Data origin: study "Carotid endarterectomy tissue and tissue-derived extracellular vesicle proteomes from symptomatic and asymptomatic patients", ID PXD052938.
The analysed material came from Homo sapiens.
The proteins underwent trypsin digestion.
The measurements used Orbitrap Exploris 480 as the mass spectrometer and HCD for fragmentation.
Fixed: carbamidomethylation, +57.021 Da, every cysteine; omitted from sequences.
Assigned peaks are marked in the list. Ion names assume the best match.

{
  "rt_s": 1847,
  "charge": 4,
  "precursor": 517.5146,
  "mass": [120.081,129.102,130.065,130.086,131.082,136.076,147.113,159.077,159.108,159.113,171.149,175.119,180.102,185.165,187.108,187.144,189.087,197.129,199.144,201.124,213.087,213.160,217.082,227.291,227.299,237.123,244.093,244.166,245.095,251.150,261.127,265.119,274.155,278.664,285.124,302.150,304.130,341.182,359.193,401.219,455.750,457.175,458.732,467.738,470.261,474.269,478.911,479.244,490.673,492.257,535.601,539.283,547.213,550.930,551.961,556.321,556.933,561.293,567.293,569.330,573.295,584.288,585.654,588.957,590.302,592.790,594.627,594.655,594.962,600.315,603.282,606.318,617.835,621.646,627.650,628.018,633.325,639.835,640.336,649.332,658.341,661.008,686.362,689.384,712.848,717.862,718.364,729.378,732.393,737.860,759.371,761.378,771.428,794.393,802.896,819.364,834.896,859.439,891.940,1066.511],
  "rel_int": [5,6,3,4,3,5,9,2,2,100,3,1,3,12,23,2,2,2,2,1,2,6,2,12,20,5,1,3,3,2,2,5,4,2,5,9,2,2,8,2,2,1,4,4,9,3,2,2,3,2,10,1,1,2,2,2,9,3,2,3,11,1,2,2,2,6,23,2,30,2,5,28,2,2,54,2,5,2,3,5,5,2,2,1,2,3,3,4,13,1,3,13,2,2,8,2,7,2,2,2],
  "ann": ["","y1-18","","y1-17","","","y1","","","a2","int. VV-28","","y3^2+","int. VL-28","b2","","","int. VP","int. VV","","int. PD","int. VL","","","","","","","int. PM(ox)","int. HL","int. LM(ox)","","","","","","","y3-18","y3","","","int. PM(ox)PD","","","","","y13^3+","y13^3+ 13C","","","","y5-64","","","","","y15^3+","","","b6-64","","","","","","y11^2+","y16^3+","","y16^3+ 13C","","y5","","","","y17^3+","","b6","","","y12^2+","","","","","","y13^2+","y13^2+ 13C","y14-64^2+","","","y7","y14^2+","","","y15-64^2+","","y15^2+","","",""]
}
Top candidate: SVVLM(ox)SHLGRPDGVPM(ox)PDK (firm)
Elemental formula: C88H147N25O28S2; Calculated mass: 2066.0289 Da; Intensity explained: 61%; Backbone bonds with an ion: 11 of 18; Source protein: Phosphoglycerate kinase 1 (PGK1, P00558); Neutral mass: 2066.029 Da